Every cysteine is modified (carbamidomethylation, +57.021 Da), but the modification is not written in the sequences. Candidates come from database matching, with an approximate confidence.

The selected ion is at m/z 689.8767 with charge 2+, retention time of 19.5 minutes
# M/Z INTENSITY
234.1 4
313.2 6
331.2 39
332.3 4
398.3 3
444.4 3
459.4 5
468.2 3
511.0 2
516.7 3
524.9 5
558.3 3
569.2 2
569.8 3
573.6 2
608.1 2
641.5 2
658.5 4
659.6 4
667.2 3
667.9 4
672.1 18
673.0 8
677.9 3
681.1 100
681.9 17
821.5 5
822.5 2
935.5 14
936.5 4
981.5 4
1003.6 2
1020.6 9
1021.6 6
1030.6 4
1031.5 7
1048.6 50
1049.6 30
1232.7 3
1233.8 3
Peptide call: QIRPYYNLPSK (confident)
Modified residues: none | Elemental formula: C64H99N17O17 | Theoretical neutral mass: 1377.7405 Da | Mass error: -1.2 ppm | Matched intensity: 74% | Bond coverage: 6 of 10 | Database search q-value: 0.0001 | Protein: Uncharacterized protein (Tb09.211.3000, Q38DK6) | Organism: Trypanosoma brucei | Observed mass: 1377.739 Da | Order not fixed by the main ion series: Q1-R3, P4-Y5, S10-K11
Fragment assignments: {"234.1": "y2", "313.2": "y3-H2O", "331.2": "y3", "398.3": "b3", "444.4": "y4", "558.3": "y5", "641.5": "b5-NH3", "658.5": "b5", "681.1": "p-H2O²⁺", "821.5": "b6", "822.5": "b6 isotope", "935.5": "b7", "936.5": "b7 isotope", "981.5": "y8", "1020.6": "a8", "1030.6": "b8-H2O", "1031.5": "b8-NH3", "1048.6": "b8", "1049.6": "b8 isotope"}

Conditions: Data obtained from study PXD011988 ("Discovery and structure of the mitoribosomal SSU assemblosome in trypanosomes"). Species sampled: Trypanosoma brucei brucei TREU927. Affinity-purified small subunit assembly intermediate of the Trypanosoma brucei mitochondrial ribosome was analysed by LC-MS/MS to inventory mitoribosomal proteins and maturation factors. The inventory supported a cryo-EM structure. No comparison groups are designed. Sample conditions: strain: TREU927; material: affinity-purified mitoribosomal small subunit assembly intermediate. The protease used was trypsin. Instrument: LTQ Orbitrap Elite. Low-resolution MS/MS; allow 0.5 m/z on fragment masses.